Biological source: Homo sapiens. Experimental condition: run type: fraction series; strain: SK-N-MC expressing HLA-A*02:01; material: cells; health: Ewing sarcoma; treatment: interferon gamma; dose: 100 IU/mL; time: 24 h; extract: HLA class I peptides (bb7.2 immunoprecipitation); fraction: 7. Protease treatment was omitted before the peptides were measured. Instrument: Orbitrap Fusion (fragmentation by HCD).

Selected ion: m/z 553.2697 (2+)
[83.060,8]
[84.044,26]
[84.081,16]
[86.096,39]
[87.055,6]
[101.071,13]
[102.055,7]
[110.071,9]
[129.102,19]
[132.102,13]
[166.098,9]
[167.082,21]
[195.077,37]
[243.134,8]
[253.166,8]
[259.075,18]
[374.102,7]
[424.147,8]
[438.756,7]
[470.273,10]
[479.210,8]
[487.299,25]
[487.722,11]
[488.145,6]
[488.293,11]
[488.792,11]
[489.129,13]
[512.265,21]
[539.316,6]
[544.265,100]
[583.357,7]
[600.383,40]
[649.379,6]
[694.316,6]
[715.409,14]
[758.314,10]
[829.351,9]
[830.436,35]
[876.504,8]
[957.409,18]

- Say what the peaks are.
  y1+ +I = 132.102, y4+ +RAQ = 487.299, y5+ +L = 600.383, y6+ +D = 715.409, y7+ +D = 830.436, b8++ = 487.722, y2-NH3+ = 243.134, y4-NH3+ = 470.273, y5-NH3+ = 583.357, b2-NH3+ = 259.075, b3-NH3+ = 374.102, b4-H2O+ = 488.145, b4-NH3+ = 489.129, b6-NH3+ = 758.314, b7-NH3+ = 829.351, b8-NH3+ = 957.409, b8-NH3++ = 479.210, a1+ = 101.071, p-H2O++ = 544.265, imm(Q-NH3) = 84.044, imm(L/I) = 86.096

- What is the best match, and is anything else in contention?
  * QM(ox)DDLRAQI (high)

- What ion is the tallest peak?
  mz=544.265; ion=p-H2O++; description=the whole peptide after loss of water

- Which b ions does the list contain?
  b8.